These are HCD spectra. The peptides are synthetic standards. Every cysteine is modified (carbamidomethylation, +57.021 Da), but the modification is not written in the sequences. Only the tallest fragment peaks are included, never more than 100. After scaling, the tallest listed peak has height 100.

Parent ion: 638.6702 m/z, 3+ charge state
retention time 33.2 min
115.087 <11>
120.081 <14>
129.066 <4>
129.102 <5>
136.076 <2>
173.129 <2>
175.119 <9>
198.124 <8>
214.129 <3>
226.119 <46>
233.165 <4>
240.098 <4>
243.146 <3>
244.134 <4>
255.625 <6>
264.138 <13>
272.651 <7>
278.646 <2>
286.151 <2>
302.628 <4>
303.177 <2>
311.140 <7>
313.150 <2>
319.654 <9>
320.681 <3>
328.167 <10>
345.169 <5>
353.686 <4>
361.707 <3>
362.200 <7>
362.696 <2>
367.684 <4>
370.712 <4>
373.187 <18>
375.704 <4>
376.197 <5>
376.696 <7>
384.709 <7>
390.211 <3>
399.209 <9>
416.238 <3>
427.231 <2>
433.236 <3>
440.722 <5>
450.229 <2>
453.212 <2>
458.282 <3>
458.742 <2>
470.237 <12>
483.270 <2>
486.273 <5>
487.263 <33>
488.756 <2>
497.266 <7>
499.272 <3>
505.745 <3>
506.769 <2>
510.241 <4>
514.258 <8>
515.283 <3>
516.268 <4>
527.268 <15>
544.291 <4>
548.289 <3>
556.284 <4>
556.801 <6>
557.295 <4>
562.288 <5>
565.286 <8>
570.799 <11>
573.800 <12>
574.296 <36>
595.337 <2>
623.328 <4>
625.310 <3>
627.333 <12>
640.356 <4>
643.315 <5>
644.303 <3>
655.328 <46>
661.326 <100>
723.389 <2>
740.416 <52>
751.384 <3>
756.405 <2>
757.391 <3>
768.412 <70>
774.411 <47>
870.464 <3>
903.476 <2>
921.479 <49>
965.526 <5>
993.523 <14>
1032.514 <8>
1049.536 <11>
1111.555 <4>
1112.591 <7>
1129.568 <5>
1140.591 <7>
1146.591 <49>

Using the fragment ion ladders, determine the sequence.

Charge 3+ and m/z 638.6702 put the neutral mass of the precursor at 1912.989 Da.

y series, C-terminal residue first, counted from water plus a proton (19.018):
y1 175.119: +156.101 = R
y2 303.177: +128.058 = Q
y3 390.211: +87.034 = S
y4 487.263: +97.052 = P
y5 574.296: +87.033 = S
y6 661.326: +87.030 = S
y7 774.411: +113.085 = L/I
y8 921.479: +147.068 = F
y9 1049.536: +128.057 = Q
y10 1146.591: +97.055 = P
Remaining mass between the last y ion and MH+: 767.41 = a gap of unknown composition

b series, N-terminal end first, starting from the mass of a proton (1.007):
b2 214.129: +213.122 = a gap that fits G + R, or N + V (order open)
b4 399.209: +185.080 = a gap that fits A + N, or G + Q (order open)
b5 527.268: +128.059 = Q
b6 655.328: +128.060 = Q
b7 768.412: +113.084 = L/I
b9 993.523: +225.111 = a gap that fits P + Q (order open)
b10 1140.591: +147.068 = F

That gives <213.122><185.080>QQLPQFLSSPSQR; these steps do not settle the rest. L = Leu or Ile.

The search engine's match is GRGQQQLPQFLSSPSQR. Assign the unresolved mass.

The gap of 213.122 is GR, calculated 213.123.
The gap of 185.080 is GQ, calculated 185.080.
Total: 1912.987 Da calculated, 1912.989 Da from the precursor.

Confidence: 99%
Ion assignments:
* 175.119 = y1 +R
* 303.177 = y2 +Q
* 390.211 = y3 +S
* 487.263 = y4 +P
* 244.134 = y4^2
* 574.296 = y5 +S
* 661.326 = y6 +S
* 774.411 = y7 +L
* 921.479 = y8 +F
* 1049.536 = y9 +Q
* 1146.591 = y10 +P
* 573.800 = y10^2
* 214.129 = b2 +GR
* 399.209 = b4 +GQ
* 527.268 = b5 +Q
* 264.138 = b5^2
* 655.328 = b6 +Q
* 328.167 = b6^2
* 768.412 = b7 +L
* 384.709 = b7^2
* 433.236 = b8^2 +P
* 993.523 = b9 +Q
* 497.266 = b9^2
* 1140.591 = b10 +F
* 570.799 = b10^2
* 286.151 = y2-NH3
* 373.187 = y3-NH3
* 470.237 = y4-NH3
* 556.284 = y5-H2O
* 278.646 = y5-H2O^2
* 643.315 = y6-H2O
* 644.303 = y6-NH3
* 756.405 = y7-H2O
* 757.391 = y7-NH3
* 903.476 = y8-H2O
* 1032.514 = y9-NH3
* 516.268 = y9-H2O^2
* 1129.568 = y10-NH3
* 565.286 = y10-NH3^2
* 510.241 = b5-NH3
* 255.625 = b5-NH3^2
* 319.654 = b6-NH3^2
* 751.384 = b7-NH3
* 375.704 = b7-H2O^2
* 376.197 = b7-NH3^2
* 488.756 = b9-NH3^2
* 562.288 = b10-NH3^2
* 499.272 = a5
* 627.333 = a6
* 740.416 = a7
* 965.526 = a9
* 1112.591 = a10
* 198.124 = internal-PQ-CO
* 226.119 = internal-PQ
* 313.150 = internal-PSQ
* 486.273 = internal-LPQF
* 120.081 = Imm-F